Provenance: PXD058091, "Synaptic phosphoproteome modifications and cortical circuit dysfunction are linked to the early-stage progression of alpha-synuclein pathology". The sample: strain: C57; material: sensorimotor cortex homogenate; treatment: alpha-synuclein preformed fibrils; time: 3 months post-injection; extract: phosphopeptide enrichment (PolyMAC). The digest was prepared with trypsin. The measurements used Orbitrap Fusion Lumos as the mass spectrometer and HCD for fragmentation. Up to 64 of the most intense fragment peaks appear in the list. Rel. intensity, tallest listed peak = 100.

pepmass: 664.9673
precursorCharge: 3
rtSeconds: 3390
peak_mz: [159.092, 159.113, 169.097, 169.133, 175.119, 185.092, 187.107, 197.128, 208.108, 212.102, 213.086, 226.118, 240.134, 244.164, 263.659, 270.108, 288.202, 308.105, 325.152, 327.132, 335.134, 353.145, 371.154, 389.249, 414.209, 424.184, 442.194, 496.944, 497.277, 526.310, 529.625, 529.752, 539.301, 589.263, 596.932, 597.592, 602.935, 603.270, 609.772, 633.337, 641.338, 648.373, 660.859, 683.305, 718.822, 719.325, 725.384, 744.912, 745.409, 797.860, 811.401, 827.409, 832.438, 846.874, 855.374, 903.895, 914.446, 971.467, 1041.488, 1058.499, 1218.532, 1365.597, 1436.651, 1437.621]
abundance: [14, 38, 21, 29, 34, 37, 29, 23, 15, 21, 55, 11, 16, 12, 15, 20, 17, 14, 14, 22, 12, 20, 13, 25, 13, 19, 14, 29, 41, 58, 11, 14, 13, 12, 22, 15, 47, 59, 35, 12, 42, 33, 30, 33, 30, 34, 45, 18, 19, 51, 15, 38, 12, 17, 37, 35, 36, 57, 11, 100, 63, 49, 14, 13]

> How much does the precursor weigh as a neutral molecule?
1991.880 Da [(m/z − 1.00728) × 3].

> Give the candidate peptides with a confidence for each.
VSPDGTAFC[Carbamidomethyl]SGSWDHTLR, near certain, 99%

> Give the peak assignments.
159.092 [immonium W], 159.113 [a2], 169.097 [b2-H2O], 175.119 [y1], 185.092 [int(SP)], 187.107 [b2], 213.086 [int(PD)], 263.659 [y4 2+], 270.108 [int(PDG)], 288.202 [y2], 308.105 [int(FC[Carbamidomethyl])], 371.154 [int(PDGT)], 389.249 [y3], 414.209 [y6 2+], 442.194 [int(PDGTA)], 526.310 [y4], 529.752 [y9 2+], 589.263 [int(PDGTAF)], 602.935 [y16 3+], 603.270 [y16 3+ M+1], 609.772 [y10 2+], 641.338 [y5], 683.305 [y11 2+], 718.822 [y12 2+], 719.325 [y12 2+ M+1], 797.860 [y14 2+], 827.409 [y6], 855.374 [y15 2+], 903.895 [y16 2+], 914.446 [y7], 971.467 [y8], 1041.488 [y9-NH3], 1058.499 [y9], 1218.532 [y10], 1365.597 [y11], 1436.651 [y12]